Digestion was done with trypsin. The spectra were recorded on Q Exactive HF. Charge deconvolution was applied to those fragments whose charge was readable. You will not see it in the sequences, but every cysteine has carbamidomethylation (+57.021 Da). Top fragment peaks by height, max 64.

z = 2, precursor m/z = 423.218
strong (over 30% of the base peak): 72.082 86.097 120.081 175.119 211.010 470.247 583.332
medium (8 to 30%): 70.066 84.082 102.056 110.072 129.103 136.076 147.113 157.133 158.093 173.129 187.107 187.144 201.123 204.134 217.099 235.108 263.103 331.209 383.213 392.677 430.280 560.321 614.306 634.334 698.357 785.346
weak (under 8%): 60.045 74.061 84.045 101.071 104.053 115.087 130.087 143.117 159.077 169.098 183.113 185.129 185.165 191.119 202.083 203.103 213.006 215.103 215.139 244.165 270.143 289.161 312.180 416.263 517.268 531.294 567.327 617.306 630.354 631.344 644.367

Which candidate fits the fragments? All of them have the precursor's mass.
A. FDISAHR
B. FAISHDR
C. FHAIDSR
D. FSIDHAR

It is A, FDISAHR.

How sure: confident, 99%
Labelled peaks: 60.045 (immonium S); 86.097 (immonium L/I); 110.072 (immonium H); 120.081 (immonium F); 158.093 (y1-17); 159.077 (int. SA); 173.129 (int. IS-28); 175.119 (y1); 183.113 (int. IS-18); 201.123 (int. IS); 235.108 (a2); 263.103 (b2); 312.180 (y2); 383.213 (y3); 470.247 (y4); 583.332 (y5); 698.357 (y6)